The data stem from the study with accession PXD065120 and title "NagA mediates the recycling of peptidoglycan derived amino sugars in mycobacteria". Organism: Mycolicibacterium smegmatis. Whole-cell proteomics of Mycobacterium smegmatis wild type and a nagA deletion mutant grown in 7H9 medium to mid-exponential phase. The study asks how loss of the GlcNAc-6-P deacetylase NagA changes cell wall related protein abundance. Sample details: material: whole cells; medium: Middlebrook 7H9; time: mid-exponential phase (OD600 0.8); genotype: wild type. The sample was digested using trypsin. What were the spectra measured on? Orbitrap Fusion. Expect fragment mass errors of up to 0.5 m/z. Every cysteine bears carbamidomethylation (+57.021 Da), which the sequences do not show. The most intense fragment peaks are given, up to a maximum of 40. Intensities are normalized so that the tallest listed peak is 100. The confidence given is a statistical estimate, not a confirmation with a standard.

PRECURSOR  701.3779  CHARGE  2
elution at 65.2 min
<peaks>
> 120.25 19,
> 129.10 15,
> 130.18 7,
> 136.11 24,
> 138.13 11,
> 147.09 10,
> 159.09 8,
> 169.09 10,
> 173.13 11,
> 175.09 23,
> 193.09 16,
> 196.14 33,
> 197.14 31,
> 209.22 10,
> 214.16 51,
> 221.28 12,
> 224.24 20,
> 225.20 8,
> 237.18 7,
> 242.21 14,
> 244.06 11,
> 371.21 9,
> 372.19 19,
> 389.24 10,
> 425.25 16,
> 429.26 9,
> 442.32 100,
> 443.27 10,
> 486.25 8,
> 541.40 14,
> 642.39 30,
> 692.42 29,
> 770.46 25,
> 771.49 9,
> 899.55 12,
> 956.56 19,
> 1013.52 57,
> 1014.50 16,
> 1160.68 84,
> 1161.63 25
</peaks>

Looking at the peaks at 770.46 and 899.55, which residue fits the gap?
It works out to 129.09, which fits glutamate (E) (residue mass 129.04).

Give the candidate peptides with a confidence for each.
1) QLFGGEQTVPGLR (prob. 99%)

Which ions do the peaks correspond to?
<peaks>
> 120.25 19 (Imm-F),
> 129.10 15 (unknown),
> 130.18 7 (unknown),
> 136.11 24 (unknown),
> 138.13 11 (unknown),
> 147.09 10 (unknown),
> 159.09 8 (unknown),
> 169.09 10 (unknown),
> 173.13 11 (unknown),
> 175.09 23 (y1),
> 193.09 16 (unknown),
> 196.14 33 (unknown),
> 197.14 31 (unknown),
> 209.22 10 (unknown),
> 214.16 51 (a2),
> 221.28 12 (unknown),
> 224.24 20 (b2-H2O),
> 225.20 8 (unknown),
> 237.18 7 (unknown),
> 242.21 14 (b2),
> 244.06 11 (unknown),
> 371.21 9 (b3-H2O),
> 372.19 19 (b3-NH3),
> 389.24 10 (b3),
> 425.25 16 (y4-NH3),
> 429.26 9 (b4-NH3),
> 442.32 100 (y4),
> 443.27 10 (y4 13C),
> 486.25 8 (b5-NH3),
> 541.40 14 (y5),
> 642.39 30 (y6),
> 692.42 29 (prec-H2O 2+),
> 770.46 25 (y7),
> 771.49 9 (y7 13C),
> 899.55 12 (y8),
> 956.56 19 (y9),
> 1013.52 57 (y10),
> 1014.50 16 (y10 13C),
> 1160.68 84 (y11),
> 1161.63 25 (y11 13C)
</peaks>